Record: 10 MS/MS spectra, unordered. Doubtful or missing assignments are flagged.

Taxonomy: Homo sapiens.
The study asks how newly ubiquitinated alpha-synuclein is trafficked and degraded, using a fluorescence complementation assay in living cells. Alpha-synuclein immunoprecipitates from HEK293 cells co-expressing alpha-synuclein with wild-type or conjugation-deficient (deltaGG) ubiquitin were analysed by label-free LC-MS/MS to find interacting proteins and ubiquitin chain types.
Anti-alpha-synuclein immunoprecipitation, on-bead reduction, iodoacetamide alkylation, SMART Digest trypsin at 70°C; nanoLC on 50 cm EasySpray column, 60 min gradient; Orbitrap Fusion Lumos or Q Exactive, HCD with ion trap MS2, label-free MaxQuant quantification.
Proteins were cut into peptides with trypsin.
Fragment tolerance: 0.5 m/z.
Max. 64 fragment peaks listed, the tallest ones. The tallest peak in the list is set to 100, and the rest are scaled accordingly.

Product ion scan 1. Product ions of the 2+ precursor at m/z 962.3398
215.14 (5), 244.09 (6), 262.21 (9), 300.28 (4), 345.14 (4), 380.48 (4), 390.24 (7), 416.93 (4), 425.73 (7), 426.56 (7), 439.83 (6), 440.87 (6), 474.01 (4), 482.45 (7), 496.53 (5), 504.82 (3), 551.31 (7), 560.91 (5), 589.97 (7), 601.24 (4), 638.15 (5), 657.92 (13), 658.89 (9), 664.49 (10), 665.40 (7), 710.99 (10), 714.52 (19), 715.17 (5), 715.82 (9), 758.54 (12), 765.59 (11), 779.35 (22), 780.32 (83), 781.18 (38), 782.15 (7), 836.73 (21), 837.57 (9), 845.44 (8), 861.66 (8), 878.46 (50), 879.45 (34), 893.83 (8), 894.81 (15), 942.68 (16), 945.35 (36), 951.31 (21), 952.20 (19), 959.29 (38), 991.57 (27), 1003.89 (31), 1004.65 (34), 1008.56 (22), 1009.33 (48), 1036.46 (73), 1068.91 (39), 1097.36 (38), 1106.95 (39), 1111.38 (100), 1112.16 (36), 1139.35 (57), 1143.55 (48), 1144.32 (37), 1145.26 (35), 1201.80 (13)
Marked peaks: y8 1143.55
Proposed sequence: YC[+125.0477]MEEEGC[+125.0477]MEYMR - tentative, 60%; something unlisted - tentative, 40%

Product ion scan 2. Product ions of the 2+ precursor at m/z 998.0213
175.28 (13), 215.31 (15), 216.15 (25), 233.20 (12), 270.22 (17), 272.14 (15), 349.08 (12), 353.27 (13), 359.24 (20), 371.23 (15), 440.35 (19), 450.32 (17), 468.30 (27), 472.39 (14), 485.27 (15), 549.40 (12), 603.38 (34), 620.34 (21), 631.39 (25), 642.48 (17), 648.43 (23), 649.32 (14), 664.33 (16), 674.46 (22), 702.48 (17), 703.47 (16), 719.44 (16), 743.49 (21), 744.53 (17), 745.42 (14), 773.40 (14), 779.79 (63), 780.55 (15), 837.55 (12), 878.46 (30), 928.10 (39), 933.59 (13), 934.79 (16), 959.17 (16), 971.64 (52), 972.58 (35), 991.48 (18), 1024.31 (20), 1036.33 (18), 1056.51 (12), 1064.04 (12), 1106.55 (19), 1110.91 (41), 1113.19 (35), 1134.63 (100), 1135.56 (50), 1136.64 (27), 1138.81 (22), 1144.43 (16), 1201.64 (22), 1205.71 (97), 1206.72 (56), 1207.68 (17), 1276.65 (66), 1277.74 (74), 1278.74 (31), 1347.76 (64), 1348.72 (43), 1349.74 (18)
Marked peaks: y1 175.28 | y3 359.24 | y4 472.39 | y6 642.48 | y7 743.49 | y8 971.64 | y9 1134.63 | y10 1205.71 | y10(2+) 603.38 | y11 1276.65 | y12 1347.76 | y12(2+) 674.46 | b3 270.22 | b4 371.23 | b5 485.27 | b6 648.43 | b7 719.44 | b4-H2O 353.27 | b5-NH3 468.30 | b6-NH3 631.39 | b7-NH3 702.48 | b8-NH3 773.40 | a6 620.34 | y8 M+1 972.58 | y9 M+1 1135.56 | y10 M+1 1206.72 | y12 M+1 1348.72
Proposed sequence: VGLTNYAAAYC[+125.0477]TGLLLAR - good, 90%

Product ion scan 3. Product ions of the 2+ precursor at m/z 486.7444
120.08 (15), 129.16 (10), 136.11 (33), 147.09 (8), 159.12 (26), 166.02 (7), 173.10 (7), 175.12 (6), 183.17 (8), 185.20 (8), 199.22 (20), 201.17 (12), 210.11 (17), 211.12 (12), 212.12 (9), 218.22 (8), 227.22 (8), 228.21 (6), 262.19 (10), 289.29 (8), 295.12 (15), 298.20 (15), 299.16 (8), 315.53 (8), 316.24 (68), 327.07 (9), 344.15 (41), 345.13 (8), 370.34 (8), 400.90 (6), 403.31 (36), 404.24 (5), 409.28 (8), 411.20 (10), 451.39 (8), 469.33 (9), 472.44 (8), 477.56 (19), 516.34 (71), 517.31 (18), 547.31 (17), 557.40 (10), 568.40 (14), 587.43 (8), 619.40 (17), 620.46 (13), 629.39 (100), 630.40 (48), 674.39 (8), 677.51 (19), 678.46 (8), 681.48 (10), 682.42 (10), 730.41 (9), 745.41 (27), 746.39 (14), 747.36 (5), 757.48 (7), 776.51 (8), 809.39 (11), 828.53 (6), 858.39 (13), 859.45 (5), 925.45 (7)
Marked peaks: y1 147.09 | y2 218.22 | y3 289.29 | y4 403.31 | y5 516.34 | y6 629.39 | y6(2+) 315.53 | b2 344.15 | y1-H2O 129.16 | y2-NH3 201.17 | b7-NH3 809.39 | a2 316.24 | y4 M+1 404.24 | y5 M+1 517.31 | y6 M+1 630.40
Proposed sequence: DC[+125.0477]LINAAK - good, 90%

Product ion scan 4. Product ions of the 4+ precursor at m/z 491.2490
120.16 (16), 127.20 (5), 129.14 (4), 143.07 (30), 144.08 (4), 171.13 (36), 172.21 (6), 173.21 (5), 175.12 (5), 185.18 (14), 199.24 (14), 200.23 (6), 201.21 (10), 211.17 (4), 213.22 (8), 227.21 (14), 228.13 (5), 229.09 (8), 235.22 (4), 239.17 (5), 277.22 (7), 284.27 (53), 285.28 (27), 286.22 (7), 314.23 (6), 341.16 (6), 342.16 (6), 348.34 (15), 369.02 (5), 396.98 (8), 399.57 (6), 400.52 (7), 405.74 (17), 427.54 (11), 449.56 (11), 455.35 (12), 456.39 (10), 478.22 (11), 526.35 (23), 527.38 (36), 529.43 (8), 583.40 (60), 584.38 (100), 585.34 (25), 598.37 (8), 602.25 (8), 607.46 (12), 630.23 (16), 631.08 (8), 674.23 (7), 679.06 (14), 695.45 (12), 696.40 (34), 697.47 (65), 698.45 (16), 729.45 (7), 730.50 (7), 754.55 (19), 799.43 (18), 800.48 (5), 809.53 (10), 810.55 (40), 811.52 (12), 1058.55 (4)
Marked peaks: y1 175.12 | y5 527.38 | y6 598.37 | y7 695.45 | y7(2+) 348.34 | b2 342.16 | b3 455.35 | a1 201.21 | a2 314.23
Proposed sequence: C[+125.0477]LLLHPAGHAEPAAGSHR - good, 90%

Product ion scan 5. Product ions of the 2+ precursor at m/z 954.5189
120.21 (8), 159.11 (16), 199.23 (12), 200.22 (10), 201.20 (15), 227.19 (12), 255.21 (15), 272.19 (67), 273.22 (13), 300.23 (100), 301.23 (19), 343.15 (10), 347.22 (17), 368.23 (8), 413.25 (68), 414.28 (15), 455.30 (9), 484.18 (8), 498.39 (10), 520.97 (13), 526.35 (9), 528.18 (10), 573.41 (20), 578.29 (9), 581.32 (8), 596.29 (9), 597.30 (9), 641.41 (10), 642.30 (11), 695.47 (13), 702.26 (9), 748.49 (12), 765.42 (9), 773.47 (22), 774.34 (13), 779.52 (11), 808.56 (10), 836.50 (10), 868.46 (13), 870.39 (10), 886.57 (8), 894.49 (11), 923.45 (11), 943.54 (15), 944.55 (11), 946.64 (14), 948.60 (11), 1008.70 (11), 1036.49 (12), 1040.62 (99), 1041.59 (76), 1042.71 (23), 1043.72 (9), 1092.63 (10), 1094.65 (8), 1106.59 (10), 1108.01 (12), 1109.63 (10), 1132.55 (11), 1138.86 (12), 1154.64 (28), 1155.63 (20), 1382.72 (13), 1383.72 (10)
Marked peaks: y3 347.22 | y5 573.41 | y7 773.47 | y8 886.57 | y9 943.54 | y10 1040.62 | y10(2+) 520.97 | y11 1154.64 | y12 1382.72 | y13(2+) 748.49 | b2 300.23 | b3 413.25 | b4 526.35 | b6 868.46 | a2 272.19 | a4 498.39 | b3 M+1 414.28 | y7 M+1 774.34 | y9 M+1 944.55 | y10 M+1 1041.59 | y11 M+1 1155.63 | y12 M+1 1383.72
Proposed sequence: WLLLC[+125.0477]NPGLAELIAEK - good, 90%

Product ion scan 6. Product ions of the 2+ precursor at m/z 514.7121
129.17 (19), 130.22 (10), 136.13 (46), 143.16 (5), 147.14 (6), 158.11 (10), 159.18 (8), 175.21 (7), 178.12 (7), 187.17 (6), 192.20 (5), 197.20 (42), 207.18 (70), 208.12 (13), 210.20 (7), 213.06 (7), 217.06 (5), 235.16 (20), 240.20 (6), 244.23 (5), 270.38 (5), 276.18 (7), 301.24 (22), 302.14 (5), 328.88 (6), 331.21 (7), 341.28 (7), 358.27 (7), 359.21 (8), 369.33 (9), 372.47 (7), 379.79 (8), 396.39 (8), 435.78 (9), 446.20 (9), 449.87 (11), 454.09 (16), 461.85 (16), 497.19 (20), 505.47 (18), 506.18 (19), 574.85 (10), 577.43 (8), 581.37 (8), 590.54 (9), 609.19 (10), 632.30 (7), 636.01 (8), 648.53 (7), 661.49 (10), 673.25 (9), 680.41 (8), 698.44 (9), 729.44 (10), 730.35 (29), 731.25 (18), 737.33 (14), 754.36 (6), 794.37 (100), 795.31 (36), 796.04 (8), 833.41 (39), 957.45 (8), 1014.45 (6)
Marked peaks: y1 147.14 | y3 446.20 | y5 680.41 | y6 737.33 | y6(2+) 369.33 | y7 794.37 | y8 957.45 | b2 235.16 | y1-H2O 129.17 | b2-H2O 217.06 | b4-H2O 331.21 | a2 207.18 | immonium Y 136.13 | y7 M+1 795.31
Proposed sequence: AYGGSM[+15.9949]C[+125.0477]AK - good, 90%

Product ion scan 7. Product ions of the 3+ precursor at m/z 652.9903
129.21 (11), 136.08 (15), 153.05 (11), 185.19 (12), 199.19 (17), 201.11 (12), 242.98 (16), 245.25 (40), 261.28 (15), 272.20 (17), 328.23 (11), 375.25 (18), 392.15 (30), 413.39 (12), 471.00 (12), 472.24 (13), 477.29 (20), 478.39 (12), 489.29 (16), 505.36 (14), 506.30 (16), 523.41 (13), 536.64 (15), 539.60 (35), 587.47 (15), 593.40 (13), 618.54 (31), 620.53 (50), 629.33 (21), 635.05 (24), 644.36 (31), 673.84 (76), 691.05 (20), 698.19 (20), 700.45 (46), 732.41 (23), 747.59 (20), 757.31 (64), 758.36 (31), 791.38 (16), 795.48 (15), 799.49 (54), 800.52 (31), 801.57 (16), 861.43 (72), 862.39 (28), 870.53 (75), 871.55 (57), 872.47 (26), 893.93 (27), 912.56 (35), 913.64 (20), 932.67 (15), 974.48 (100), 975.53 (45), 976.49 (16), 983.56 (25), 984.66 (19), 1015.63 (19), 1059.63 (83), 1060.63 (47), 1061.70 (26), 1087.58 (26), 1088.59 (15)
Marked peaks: y2 375.25 | y3 489.29 | y3(2+) 245.25 | y5 732.41 | y6 861.43 | y7 974.48 | y8 1087.58 | b5 629.33 | b6 757.31 | b7 870.53 | b8 983.56 | y1-H2O 129.21 | y3-NH3 or a4 472.24 | b6 M+1 758.36 | y6 M+1 862.39 | y7 M+1 975.53 | b8 M+1 984.66 | y8 M+1 1088.59
Proposed sequence: KLEEEQIILEDQNC[+125.0477]K - good, 90%

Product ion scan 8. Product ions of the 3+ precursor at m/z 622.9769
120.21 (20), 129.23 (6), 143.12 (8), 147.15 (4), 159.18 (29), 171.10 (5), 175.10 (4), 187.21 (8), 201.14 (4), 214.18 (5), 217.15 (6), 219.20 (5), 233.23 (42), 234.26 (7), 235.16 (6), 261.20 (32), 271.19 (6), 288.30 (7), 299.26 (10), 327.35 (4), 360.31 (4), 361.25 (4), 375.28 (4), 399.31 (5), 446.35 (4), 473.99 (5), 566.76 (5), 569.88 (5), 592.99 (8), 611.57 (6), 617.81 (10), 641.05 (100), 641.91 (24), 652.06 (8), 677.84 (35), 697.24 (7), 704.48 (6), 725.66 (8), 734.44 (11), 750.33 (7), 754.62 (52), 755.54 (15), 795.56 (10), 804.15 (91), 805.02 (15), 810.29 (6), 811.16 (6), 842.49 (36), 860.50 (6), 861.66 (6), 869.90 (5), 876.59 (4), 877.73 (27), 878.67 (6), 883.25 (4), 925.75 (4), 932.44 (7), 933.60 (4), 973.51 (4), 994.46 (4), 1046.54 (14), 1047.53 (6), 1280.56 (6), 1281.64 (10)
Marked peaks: y1 175.10 | y2 288.30 | y6 704.48 | y7 932.44 | y8 1046.54 | y10 1280.56 | y10(2+) 641.05 | y13(2+) 754.62 | y14(2+) 804.15 | y15(2+) 877.73 | b2 261.20 | b3 360.31 | y2-NH3 271.19 | a2 233.23 | a5 446.35 | y12(2+) or b13(2+) 725.66 | immonium F 120.21 | y7 M+1 933.60 | y8 M+1 1047.53
Proposed sequence: IFVGGIPHNC[+125.0477]GETELR - good, 90%

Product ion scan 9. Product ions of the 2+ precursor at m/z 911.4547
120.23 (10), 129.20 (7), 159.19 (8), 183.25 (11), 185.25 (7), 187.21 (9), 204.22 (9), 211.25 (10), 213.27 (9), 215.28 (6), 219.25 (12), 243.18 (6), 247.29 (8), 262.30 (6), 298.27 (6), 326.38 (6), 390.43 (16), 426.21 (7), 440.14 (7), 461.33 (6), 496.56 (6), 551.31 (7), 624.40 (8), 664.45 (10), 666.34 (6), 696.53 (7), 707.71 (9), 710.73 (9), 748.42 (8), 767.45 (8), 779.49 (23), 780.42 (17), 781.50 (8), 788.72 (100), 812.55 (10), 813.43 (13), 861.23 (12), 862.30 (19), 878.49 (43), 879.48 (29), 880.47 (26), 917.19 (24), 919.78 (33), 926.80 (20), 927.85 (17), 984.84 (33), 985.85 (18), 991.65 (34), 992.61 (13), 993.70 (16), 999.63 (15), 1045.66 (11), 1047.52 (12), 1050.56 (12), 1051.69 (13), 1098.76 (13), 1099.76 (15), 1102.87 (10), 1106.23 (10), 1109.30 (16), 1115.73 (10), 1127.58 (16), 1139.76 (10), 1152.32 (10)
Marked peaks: y2 204.22 | y3 390.43 | y4 461.33 | y5 624.40 | y9 1050.56 | y13(2+) 788.72 | b2 247.29 | y1-H2O 129.20 | y2-NH3 187.21 | b3-H2O 326.38 | a2 219.25 | immonium F 120.23 | immonium W 159.19
Proposed sequence: VFPLSC[+125.0477]AVQQYAWGK - good, 90%

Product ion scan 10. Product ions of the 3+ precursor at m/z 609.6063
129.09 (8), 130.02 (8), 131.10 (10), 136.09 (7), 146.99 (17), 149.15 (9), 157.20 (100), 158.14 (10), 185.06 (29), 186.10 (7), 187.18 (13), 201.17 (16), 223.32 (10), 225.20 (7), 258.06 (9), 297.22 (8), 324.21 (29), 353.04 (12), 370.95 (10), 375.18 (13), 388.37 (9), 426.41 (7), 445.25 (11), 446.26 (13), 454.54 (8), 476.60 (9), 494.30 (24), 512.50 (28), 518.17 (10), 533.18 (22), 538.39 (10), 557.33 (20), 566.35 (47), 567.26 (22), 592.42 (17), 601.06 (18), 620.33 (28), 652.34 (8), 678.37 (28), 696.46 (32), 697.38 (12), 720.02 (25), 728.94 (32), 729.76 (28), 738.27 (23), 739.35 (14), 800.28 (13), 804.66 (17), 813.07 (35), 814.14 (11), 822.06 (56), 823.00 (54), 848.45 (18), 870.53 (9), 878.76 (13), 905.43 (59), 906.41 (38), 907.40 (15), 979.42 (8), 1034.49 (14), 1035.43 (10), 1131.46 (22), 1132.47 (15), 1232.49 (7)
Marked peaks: y2 375.18 | y3 446.26 | y4 533.18 | y5 620.33 | y6 848.45 | y7 905.43 | y8 1034.49 | y8(2+) 518.17 | y9 1131.46 | y9(2+) 566.35 | y10 1232.49 | y12(2+) 728.94 | y14(2+) 822.06 | y15(2+) 878.76 | b2 185.06 | b7 696.46 | b10 979.42 | y9-H2O(2+) 557.33 | y12-H2O(2+) 720.02 | y14-H2O(2+) 813.07 | b7-H2O 678.37 | b8-H2O(2+) 388.37 | a2 157.20 | b7 M+1 697.38 | y7 M+1 906.41 | y8 M+1 1035.43 | y9 M+1 1132.47
Proposed sequence: AISVHSTPEGC[+125.0477]SSAC[+125.0477]K - good, 90%